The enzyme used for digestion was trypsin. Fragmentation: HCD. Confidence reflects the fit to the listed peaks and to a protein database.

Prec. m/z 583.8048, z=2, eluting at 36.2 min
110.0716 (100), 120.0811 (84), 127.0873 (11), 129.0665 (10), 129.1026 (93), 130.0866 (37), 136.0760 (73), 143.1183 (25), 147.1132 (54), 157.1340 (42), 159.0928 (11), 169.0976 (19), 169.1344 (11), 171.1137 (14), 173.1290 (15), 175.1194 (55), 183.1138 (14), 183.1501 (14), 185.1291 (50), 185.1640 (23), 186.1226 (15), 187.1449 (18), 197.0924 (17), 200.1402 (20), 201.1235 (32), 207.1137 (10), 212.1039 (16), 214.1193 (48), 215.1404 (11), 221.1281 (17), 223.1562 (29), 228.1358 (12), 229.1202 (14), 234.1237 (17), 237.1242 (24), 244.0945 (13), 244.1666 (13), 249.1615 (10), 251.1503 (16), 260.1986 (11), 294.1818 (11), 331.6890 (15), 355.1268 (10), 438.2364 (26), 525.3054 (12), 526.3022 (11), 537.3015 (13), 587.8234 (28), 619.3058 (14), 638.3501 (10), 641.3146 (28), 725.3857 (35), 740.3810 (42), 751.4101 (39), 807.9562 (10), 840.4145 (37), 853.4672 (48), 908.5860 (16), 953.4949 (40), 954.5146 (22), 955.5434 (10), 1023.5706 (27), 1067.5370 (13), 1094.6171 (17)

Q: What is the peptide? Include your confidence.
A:
1. VNLDSTVGSFK [confident]

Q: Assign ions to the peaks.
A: Imm-F at 120.0811 | y1-H2O at 129.1026 | y1-NH3 at 130.0866 | y1 at 147.1132 | a2 at 186.1226 | b2-NH3 at 197.0924 | b2 at 214.1193 | y2 at 294.1818 | y4 at 438.2364 | y5 at 537.3015 | y6 at 638.3501 | y7 at 725.3857 | y8 at 840.4145 | y9 at 953.4949 | y10 at 1067.5370

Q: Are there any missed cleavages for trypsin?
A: Count: 0.

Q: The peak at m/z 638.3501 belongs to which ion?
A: The ion y6 gives the peak at m/z 638.3501; it corresponds to the last 6 residues (TVGSFK), charge 1+.

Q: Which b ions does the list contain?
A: b2.